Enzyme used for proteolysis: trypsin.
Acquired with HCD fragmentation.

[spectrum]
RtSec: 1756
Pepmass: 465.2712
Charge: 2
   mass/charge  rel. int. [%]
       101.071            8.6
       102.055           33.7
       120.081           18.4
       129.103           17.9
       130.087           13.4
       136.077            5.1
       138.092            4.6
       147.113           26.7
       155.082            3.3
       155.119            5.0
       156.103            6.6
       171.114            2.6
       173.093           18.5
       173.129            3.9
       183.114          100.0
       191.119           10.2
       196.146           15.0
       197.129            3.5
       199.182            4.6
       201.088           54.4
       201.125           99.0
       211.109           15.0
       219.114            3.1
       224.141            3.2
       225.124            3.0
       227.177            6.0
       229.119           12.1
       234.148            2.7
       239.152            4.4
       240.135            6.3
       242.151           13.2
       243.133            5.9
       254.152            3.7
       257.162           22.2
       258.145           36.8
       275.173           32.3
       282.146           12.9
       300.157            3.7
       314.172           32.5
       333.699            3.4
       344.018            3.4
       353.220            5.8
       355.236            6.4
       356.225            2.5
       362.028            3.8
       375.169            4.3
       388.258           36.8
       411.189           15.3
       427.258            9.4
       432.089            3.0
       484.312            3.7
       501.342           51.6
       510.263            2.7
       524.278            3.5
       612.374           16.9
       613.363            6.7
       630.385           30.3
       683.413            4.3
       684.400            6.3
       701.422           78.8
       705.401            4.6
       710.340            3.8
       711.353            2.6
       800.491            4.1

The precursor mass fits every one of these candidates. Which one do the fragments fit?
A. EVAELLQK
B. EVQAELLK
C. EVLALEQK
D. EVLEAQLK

Candidate A, EVAELLQK. Match counts for b and y ions: 9 for A, 4 for B, 5 for C and 5 for D.

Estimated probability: 0.99
Annotated peaks:
a2	201.125
y6	701.422
AE internal	201.088
y4	501.342
y2-NH3	258.145
y3	388.258
a1	102.055
AEL internal	314.172
y2	275.173
y5	630.385
y1	147.113
y2-H2O	257.162
AE-CO internal	173.093
y1-H2O	129.103
y5-H2O	612.374
b4-H2O	411.189
b2-H2O	211.109
y1-NH3	130.087
LQ internal	242.151
b3-H2O	282.146
b2	229.119
AELL internal	427.258
Q immonium	101.071
y5-NH3	613.363
LLQ internal	355.236
y6-NH3	684.400
LL internal	227.177
EL internal	243.133
LL-CO internal	199.182
y6-H2O	683.413
y7	800.491
y4-NH3	484.312
b3	300.157
b5-H2O	524.278
EL-H2O internal	225.124
VA internal	171.114